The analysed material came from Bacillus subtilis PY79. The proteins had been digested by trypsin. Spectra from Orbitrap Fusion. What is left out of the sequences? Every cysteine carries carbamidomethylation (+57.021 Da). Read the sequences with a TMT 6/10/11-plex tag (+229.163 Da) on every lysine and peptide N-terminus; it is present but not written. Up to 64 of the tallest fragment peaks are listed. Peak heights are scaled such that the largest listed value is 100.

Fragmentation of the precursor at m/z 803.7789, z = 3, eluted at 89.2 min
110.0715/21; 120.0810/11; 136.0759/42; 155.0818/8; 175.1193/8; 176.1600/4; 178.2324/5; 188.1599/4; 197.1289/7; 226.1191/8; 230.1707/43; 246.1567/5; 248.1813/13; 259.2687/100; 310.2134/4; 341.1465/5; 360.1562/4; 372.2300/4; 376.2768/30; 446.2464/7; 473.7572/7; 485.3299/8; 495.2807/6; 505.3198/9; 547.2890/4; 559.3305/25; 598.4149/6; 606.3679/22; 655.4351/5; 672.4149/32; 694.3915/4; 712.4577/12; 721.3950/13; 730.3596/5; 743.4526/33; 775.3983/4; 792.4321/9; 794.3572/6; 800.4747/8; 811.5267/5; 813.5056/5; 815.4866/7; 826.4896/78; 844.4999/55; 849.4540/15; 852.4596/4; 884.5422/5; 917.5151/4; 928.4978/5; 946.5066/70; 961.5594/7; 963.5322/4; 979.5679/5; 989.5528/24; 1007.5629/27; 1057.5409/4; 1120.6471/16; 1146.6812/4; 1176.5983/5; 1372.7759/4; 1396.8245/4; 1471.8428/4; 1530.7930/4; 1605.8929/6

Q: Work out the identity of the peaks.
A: y1 = 376.2768, y2 = 505.3198, y3 = 606.3679, y4 = 721.3950, y5 = 792.4321, y6 = 849.4540, y7 = 946.5066, y7^2 = 473.7572, y9 = 1176.5983, b2 = 446.2464, b3 = 559.3305, b4 = 672.4149, b5 = 743.4526, b6 = 844.4999, b7 = 1007.5629, b8 = 1120.6471, y5-NH3 = 775.3983, y7-H2O = 928.4978, y8-H2O = 1057.5409, b6-H2O = 826.4896, b7-H2O = 989.5528, a7 = 979.5679, int PG = 155.0818, int PGA = 226.1191, int PGAD = 341.1465, immonium Y = 136.0759, whole tag = 230.1707

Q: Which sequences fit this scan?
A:
- SELLATYLLTEPGADTEK: 99%

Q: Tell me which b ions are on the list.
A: b2, b3, b4, b5, b6, b7 and b8.

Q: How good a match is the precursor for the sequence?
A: Theoretical m/z 803.7770; mass error +2.3 ppm.